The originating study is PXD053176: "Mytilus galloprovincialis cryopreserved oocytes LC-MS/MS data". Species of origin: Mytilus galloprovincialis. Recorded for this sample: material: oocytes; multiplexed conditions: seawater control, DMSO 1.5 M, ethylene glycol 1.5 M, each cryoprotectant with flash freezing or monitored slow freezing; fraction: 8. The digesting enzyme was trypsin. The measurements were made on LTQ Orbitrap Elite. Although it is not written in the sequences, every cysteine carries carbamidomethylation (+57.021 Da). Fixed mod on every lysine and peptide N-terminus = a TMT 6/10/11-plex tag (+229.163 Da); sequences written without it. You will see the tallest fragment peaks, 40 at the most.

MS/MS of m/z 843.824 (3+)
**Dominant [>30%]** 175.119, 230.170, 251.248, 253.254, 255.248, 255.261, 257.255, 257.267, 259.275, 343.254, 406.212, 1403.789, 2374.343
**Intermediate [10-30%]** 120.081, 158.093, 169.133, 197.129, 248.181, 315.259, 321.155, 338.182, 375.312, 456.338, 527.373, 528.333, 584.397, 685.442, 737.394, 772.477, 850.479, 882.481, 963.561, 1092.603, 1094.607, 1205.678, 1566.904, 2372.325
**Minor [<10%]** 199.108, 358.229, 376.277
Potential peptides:
1. LIAGTSPTRPTLELIAQSLYR (99%)
Theoretical neutral mass: 2528.4529 Da; Matched intensity: 45%; From protein: Vitellogenin (MGAL_10B083961, A0A8B6F3S5); Residues: 650-670; Organism: Mytilus galloprovincialis; Order not fixed by the main ion series: P7-R9, P10-T11, A16-L19
Labelled peaks: 230.170 (whole tag) | 1403.789 (y12) | 343.254 (b1) | 175.119 (y1) | 315.259 (a1) | 772.477 (b6) | 1566.904 (b13) | 338.182 (y2) | 456.338 (b2) | 963.561 (y8) | 1092.603 (y9) | 321.155 (y2-NH3) | 527.373 (b3) | 685.442 (b5) | 850.479 (y7) | 584.397 (b4) | 737.394 (y6) | 1205.678 (y10) | 158.093 (y1-NH3)